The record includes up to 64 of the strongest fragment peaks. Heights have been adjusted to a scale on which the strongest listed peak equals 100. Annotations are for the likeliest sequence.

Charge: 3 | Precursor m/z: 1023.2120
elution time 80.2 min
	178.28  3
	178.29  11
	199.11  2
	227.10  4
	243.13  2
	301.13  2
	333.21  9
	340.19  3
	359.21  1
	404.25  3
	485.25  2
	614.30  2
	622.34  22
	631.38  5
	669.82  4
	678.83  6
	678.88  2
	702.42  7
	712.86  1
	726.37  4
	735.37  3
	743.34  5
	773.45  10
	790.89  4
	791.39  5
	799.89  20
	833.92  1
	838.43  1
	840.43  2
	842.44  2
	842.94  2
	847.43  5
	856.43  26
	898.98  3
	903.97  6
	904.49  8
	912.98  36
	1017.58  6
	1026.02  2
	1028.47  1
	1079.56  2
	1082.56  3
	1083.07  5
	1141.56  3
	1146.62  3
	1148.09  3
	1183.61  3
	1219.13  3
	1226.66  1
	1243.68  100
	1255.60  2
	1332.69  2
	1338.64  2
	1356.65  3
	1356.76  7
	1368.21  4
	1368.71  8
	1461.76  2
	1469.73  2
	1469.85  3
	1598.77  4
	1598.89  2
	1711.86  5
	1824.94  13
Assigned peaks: 333.21 [y3], 404.25 [y4], 631.38 [y6], 702.42 [y7], 773.45 [y8], 904.49 [y9], 1017.58 [y10], 1146.62 [y11], 1243.68 [y12], 622.34 [y12^2], 1356.76 [y13], 678.88 [y13^2], 1469.85 [y14], 1598.89 [y15], 301.13 [b2], 485.25 [b4], 614.30 [b5], 743.34 [b6], 1028.47 [b9], 1141.56 [b10], 1255.60 [b11], 1356.65 [b12], 678.83 [b12^2], 1469.73 [b13], 735.37 [b13^2], 1598.77 [b14], 799.89 [b14^2], 1711.86 [b15], 856.43 [b15^2], 1824.94 [b16], 912.98 [b16^2], 1026.02 [b18^2], 1082.56 [b19^2], 1148.09 [b20^2], 1183.61 [b21^2], 1219.13 [b22^2], 1332.69 [b24^2], 1368.21 [b25^2], 1226.66 [y12-NH3], 1338.64 [b12-H2O], 669.82 [b12-H2O^2], 726.37 [b13-H2O^2], 790.89 [b14-H2O^2], 791.39 [b14-NH3^2], 847.43 [b15-H2O^2], 903.97 [b16-H2O^2], 199.11 [internal PT], 227.10 [internal EP], 243.13 [internal LE], 340.19 [internal LPE], 1083.07 [b19^2 13C], 1368.71 [b25^2 13C]
Candidate peptides:
1) YHALEEPTSLNTLELLPELMAANIASVK - 99%
Precursor error: +6.3 ppm
Matched intensity: 92%
Bond coverage: 20 of 27
Neutral mass: 3066.614 Da

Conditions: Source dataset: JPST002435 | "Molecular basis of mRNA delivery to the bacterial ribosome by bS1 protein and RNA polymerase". Species of origin: Escherichia coli. Sample details: fraction: peptide SEC fraction 5. Enzyme: trypsin. Instrument: Orbitrap Fusion Lumos (fragmentation by HCD).